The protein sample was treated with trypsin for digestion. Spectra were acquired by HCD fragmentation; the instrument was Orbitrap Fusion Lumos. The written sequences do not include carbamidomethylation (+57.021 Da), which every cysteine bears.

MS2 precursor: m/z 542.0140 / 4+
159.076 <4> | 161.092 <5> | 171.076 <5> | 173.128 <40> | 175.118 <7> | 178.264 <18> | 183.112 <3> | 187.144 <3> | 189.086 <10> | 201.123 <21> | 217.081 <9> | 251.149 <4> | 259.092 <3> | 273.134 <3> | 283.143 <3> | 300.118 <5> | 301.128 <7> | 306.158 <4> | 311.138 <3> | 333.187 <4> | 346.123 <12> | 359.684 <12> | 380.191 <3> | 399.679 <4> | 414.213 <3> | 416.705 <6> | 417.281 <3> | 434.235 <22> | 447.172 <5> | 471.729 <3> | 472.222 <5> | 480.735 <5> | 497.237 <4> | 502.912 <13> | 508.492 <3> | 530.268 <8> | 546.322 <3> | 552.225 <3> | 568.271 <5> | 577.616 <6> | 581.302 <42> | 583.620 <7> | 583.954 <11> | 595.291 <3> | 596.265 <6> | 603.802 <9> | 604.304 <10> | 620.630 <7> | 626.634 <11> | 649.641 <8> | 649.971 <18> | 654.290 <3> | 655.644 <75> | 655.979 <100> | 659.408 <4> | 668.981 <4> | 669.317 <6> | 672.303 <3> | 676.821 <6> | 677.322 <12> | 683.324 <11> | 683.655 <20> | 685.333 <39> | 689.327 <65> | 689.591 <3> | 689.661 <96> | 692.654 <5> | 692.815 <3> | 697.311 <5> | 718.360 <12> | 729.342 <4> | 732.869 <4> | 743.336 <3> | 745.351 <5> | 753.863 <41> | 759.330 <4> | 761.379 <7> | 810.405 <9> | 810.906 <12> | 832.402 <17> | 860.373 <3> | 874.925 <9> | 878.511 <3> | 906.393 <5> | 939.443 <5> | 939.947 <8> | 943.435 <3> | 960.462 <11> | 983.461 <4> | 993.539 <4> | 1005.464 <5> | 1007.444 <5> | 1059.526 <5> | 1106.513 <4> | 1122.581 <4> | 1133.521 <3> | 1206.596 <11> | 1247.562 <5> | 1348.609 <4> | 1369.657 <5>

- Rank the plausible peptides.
  VTSEELHYFVQNHFTSAR - 99%

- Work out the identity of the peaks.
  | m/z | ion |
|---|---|
| 655.98 | y_16^3+ isotope |
| 689.66 | y_17^3+ isotope |
| 655.64 | y_16^3+ |
| 689.33 | y_17^3+ |
| 581.30 | y_5 |
| 753.86 | y_12^2+ |
| 173.13 | a_2 |
| 685.33 | y_11^2+ |
| 434.24 | y_4 |
| 201.12 | b_2 |
| 832.40 | y_7 |
| 502.91 | y_12^3+ |
| 359.68 | y_6^2+ |
| 718.36 | y_6 |
| 346.12 | internal-SEE |
| 810.91 | y_13^2+ isotope |
| 960.46 | y_8 |
| 583.95 | y_14^3+ isotope |
| 1206.60 | y_10 |
| 626.63 | y_15^3+ |
| 604.30 | y_10^2+ isotope |
| 189.09 | internal-TS |
| 603.80 | y_10^2+ |
| 217.08 | internal-SE |
| 810.41 | y_13^2+ |
| 874.93 | y_14^2+ |
| 939.95 | y_15^2+ isotope |
| 530.27 | y_9^2+ |
| 175.12 | y_1 |
| 583.62 | y_14^3+ |
| 301.13 | internal-HY |
| 676.82 | y_11-NH3^2+ |
| 416.71 | y_7^2+ |
| 939.44 | y_15^2+ |
| 1059.53 | y_9 |
| 171.08 | internal-TS-H2O |
| 447.17 | internal-TSEE |
| 1369.66 | y_11 |
| 472.22 | y_8-NH3^2+ |
| 745.35 | y_12-NH3^2+ |
| 161.09 | internal-TS-CO |
| 480.74 | y_8^2+ |
| 1106.51 | b_9 |
| 159.08 | internal-SA |
| 251.15 | internal-LH |
| 333.19 | y_3 |
| 283.14 | internal-YF-CO |
| 311.14 | internal-YF |
| 943.44 | y_8-NH3 |
| 183.11 | b_2-H2O |
| 471.73 | y_8-H2O^2+ |
| 273.13 | internal-HY-CO |
| 595.29 | y_10-NH3^2+ |
| 414.21 | internal-LHY |
| 259.09 | internal-EE |
| 380.19 | internal-ELH |

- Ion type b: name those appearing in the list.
  b2 and b9.

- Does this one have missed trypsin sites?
  It has none.

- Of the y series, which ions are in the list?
  y1, y3, y4, y5, y6, y7, y8, y9, y10, y11, y12, y13, y14, y15, y16 and y17.